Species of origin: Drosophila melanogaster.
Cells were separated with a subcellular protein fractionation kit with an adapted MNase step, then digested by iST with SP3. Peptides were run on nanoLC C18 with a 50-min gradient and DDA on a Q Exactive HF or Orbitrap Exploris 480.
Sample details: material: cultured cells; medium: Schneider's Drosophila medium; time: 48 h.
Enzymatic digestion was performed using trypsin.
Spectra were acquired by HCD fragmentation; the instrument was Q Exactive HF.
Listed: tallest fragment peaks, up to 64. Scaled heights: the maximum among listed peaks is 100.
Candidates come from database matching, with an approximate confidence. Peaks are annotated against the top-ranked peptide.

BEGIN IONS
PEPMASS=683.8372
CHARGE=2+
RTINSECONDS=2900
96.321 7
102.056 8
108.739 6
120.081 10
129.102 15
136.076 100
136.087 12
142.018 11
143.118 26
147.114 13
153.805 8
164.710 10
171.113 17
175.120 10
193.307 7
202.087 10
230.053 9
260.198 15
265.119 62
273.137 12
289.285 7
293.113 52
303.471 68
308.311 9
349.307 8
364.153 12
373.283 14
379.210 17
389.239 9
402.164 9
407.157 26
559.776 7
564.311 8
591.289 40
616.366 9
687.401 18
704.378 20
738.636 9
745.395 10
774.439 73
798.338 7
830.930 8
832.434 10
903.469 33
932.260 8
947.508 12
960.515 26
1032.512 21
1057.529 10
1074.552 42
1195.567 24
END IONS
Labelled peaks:
y1+ +K 147.114
y2+ +L 260.198
y3+ +I 373.283
y5+ +NE 616.366
y6+ +A 687.401
y7+ +S 774.439
y8+ +W 960.515
y9+ +N 1074.552
b2+ +YE 293.113
b3+ +N 407.157
y1-H2O+ 129.102
y7-NH3++ 379.210
y9-NH3+ 1057.529
a2+ 265.119
int. SANE 402.164
immonium E 102.056
immonium Y 136.076
Rank 1: YENWSANEILK, probability 0.99
PTMs: none
Elemental formula: C62H91N15O20
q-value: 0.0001
Protein: tRNA (guanine(37)-N(1))-methyltransferase (CG32281, Q8IRE4)
Position in protein: 128-138
Species: Drosophila melanogaster
Precursor neutral mass: 1365.660 Da
Probably mixed in: AVYEAQLPDGFR (2+), giving b2+ 171.113, y1+ 175.120, y5+ 591.289, y6+ 704.378, y7+ 832.434, y8+ 903.469, y9+ 1032.512